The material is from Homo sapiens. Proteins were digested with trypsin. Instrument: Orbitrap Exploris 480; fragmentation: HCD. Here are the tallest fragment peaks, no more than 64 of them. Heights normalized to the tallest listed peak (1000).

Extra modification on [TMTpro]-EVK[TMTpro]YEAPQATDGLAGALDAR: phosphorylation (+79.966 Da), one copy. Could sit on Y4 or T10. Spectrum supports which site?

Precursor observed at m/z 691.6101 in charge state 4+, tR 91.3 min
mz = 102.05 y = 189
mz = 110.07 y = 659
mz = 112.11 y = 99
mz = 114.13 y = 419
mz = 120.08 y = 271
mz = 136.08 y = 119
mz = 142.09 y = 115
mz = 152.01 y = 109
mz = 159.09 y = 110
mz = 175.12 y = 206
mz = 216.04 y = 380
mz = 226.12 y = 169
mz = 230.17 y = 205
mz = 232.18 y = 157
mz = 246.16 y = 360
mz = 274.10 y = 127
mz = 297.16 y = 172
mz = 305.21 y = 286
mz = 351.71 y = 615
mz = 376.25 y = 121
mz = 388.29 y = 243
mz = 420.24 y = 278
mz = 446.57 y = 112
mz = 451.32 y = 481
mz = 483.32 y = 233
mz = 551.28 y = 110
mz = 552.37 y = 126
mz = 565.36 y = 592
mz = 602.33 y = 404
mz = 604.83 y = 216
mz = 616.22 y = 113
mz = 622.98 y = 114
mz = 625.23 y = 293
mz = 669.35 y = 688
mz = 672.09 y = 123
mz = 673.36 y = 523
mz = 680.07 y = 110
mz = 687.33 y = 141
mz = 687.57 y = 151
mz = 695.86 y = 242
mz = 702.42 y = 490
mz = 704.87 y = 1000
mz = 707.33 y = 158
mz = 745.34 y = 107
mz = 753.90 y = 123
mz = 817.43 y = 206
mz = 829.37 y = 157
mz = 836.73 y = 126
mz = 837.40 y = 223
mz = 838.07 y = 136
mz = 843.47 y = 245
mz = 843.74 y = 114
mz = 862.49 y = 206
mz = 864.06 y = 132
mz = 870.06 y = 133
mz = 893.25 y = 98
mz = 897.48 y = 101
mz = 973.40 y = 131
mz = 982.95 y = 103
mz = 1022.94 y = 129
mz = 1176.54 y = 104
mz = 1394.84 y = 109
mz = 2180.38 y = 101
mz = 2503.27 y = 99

When tested against b4++ at 604.83 and b8++ at 817.43, the placement at Y4 holds and the placement at T10 does not. The modification is on Y4: [TMTpro]-EVK[TMTpro]Y[Phospho]EAPQATDGLAGALDAR.

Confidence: very high, 99%
Peak annotations: 175.12 y1 +R | 246.16 y2 +A | 602.33 y6 | 673.36 y7 +A | 843.47 y9 +GL | 483.32 b3++ +[TMTpro]-EVK[TMTpro] | 604.83 b4++ +Y[Phospho] | 669.35 b5++ +E | 704.87 b6++ +A | 817.43 b8++ +PQ | 695.86 b6-H2O++ | 274.10 TDG internal | 297.16 APQ internal | 102.05 Imm-E | 136.08 Imm-Y | 216.04 Imm-Y(ph) | 305.21 intact tag